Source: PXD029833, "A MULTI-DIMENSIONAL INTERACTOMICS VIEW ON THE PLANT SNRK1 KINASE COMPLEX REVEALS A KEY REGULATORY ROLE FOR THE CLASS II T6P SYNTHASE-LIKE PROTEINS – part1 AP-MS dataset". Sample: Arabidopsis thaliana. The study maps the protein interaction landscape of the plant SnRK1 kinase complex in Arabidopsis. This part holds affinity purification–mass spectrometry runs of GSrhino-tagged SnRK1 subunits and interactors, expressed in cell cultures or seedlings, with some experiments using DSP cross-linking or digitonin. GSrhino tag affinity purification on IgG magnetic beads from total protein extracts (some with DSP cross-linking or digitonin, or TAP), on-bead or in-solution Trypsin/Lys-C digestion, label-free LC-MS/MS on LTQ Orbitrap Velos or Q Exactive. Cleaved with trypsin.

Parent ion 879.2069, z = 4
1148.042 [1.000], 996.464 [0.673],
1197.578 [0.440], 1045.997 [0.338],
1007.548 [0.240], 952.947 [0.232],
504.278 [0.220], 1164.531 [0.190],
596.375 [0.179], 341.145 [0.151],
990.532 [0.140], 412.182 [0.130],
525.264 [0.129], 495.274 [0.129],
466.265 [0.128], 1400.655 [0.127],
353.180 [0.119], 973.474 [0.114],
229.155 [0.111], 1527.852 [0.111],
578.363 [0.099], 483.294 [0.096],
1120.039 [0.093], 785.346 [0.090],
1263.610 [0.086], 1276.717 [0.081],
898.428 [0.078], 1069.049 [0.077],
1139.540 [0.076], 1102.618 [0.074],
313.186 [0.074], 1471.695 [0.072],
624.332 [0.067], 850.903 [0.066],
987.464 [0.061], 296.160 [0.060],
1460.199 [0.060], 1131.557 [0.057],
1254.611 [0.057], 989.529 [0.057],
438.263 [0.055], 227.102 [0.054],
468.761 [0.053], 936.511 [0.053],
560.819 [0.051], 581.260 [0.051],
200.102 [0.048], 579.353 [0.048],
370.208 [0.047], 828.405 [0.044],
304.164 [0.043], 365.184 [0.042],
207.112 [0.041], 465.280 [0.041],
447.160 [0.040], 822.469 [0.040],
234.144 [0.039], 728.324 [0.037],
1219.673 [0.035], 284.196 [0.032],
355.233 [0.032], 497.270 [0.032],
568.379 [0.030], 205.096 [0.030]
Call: QAIGLLPENALVGFVSFGTQAHVHELGFSEMSK
Match confidence: 90%
Also possible: none found
Modified residues: none; Monoisotopic mass: 3512.7762 Da; Error: +6.3 ppm; Explained intensity: 80%; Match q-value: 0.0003; Precursor neutral mass: 3512.798 Da
Peak identities: 234.144: y2 | 365.184: y3 | 581.260: y5 | 728.324: y6 | 785.346: y7 | 898.428: y8 | 1164.531: y10 | 1263.610: y11 | 1400.655: y12 | 1471.695: y13 | 850.903: y15^2 | 952.947: y17^2 | 996.464: y18^2 | 1045.997: y19^2 | 1148.042: y21^2 | 1197.578: y22^2 | 973.474: y27^3 | 200.102: b2 | 313.186: b3 | 370.208: b4 | 483.294: b5 | 596.375: b6 | 822.469: b8 | 936.511: b9 | 1007.548: b10 | 1276.717: b13 | 987.464: y18-H2O^2 | 296.160: b3-NH3 | 353.180: b4-NH3 | 465.280: b5-H2O | 466.265: b5-NH3 | 578.363: b6-H2O | 579.353: b6-NH3 | 989.529: b10-H2O | 1102.618: b11-H2O | 568.379: a6 | 205.096: int. GF | 227.102: int. PE | 284.196: int. IGL | 304.164: int. VGF | 341.145: int. PEN | 355.233: int. AIGL | 412.182: int. PENA | 525.264: int. PENAL | 624.332: int. PENALV